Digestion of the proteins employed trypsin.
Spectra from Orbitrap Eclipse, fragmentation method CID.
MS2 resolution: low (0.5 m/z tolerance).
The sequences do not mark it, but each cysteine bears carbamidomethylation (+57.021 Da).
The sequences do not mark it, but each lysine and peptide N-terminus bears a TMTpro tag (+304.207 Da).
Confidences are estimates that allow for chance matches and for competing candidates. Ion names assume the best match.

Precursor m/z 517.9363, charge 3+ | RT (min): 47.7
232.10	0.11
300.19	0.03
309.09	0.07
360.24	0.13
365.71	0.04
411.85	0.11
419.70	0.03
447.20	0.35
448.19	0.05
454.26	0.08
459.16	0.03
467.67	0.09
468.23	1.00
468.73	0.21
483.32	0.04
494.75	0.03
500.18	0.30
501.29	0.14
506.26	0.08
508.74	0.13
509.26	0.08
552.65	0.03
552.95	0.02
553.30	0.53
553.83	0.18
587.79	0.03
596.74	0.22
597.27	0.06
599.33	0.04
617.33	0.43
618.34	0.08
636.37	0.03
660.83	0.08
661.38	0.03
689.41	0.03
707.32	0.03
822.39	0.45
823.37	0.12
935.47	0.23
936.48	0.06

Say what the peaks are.
232.10 → y2 +GR
360.24 → y3 +Q
447.20 → y4 +S
617.33 → y6 +VA
309.09 → y6(2+)
365.71 → y7(2+) +I
636.37 → b3 +DTD
707.32 → b4 +A
822.39 → b5 +D
411.85 → b5(2+)
935.47 → b6 +I
468.23 → b6(2+)
553.30 → b8(2+) +VA
596.74 → b9(2+) +S
660.83 → b10(2+) +Q
599.33 → y6-18
300.19 → y6-18(2+)
508.74 → b7-18(2+)
587.79 → b9-18(2+)
448.19 → y4 M+1
823.37 → b5 M+1
936.48 → b6 M+1

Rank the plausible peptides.
DTDADIVASQGR 99%

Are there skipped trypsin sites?
Missed sites: 0.